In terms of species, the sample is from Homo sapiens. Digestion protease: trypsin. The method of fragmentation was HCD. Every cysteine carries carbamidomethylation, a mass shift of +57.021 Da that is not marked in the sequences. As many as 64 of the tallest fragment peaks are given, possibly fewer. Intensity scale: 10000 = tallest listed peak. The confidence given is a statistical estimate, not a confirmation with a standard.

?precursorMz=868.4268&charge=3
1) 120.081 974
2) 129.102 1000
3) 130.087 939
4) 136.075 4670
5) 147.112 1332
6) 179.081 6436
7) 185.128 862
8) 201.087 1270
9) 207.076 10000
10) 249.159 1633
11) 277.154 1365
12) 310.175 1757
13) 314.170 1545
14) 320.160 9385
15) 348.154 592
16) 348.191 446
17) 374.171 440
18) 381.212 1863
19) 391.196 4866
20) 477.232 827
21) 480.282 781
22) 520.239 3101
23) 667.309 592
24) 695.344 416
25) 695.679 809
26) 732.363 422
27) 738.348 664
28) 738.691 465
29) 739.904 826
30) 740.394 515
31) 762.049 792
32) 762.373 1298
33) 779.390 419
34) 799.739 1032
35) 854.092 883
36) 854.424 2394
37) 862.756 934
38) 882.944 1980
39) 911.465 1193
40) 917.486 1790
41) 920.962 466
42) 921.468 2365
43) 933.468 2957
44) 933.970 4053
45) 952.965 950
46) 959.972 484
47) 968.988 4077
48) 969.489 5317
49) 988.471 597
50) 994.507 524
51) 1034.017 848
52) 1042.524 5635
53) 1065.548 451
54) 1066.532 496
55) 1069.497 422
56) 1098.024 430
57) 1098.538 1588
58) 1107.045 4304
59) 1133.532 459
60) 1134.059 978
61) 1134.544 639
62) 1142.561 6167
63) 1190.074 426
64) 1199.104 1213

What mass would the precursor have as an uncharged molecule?
2602.259 Da; that is (m/z − 1.00728) times 3.

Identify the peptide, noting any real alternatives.
1) (carb)-YLAEFATGNDRKEAAENSLVAYK: confident

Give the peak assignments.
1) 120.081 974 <Imm-F>
2) 129.102 1000 <y1-H2O+>
3) 130.087 939 <y1-NH3+>
4) 136.075 4670 <Imm-Y>
5) 147.112 1332 <y1+>
6) 179.081 6436 <a1+>
7) 185.128 862 <internal LA>
8) 201.087 1270 <internal AE>
9) 207.076 10000 <b1+>
10) 249.159 1633 <n/a>
11) 277.154 1365 <n/a>
12) 310.175 1757 <y2+>
13) 314.170 1545 <internal LAE>
14) 320.160 9385 <b2+>
15) 348.154 592 <internal AEF>
16) 348.191 446 <n/a>
17) 374.171 440 <n/a>
18) 381.212 1863 <y3+>
19) 391.196 4866 <b3+>
20) 477.232 827 <n/a>
21) 480.282 781 <y4+>
22) 520.239 3101 <b4+>
23) 667.309 592 <b5+>
24) 695.344 416 <n/a>
25) 695.679 809 <n/a>
26) 732.363 422 <n/a>
27) 738.348 664 <b6+>
28) 738.691 465 <n/a>
29) 739.904 826 <y13++>
30) 740.394 515 <n/a>
31) 762.049 792 <n/a>
32) 762.373 1298 <n/a>
33) 779.390 419 <n/a>
34) 799.739 1032 <y22+++>
35) 854.092 883 <n/a>
36) 854.424 2394 <n/a>
37) 862.756 934 <precursor-NH3+++>
38) 882.944 1980 <y16++>
39) 911.465 1193 <n/a>
40) 917.486 1790 <n/a>
41) 920.962 466 <n/a>
42) 921.468 2365 <n/a>
43) 933.468 2957 <y17++>
44) 933.970 4053 <y17++ isotope>
45) 952.965 950 <n/a>
46) 959.972 484 <n/a>
47) 968.988 4077 <y18++>
48) 969.489 5317 <y18++ isotope>
49) 988.471 597 <n/a>
50) 994.507 524 <n/a>
51) 1034.017 848 <y19-NH3++>
52) 1042.524 5635 <y19++>
53) 1065.548 451 <y10+>
54) 1066.532 496 <n/a>
55) 1069.497 422 <n/a>
56) 1098.024 430 <n/a>
57) 1098.538 1588 <y20-NH3++>
58) 1107.045 4304 <y20++>
59) 1133.532 459 <n/a>
60) 1134.059 978 <n/a>
61) 1134.544 639 <n/a>
62) 1142.561 6167 <y21++>
63) 1190.074 426 <n/a>
64) 1199.104 1213 <y22++>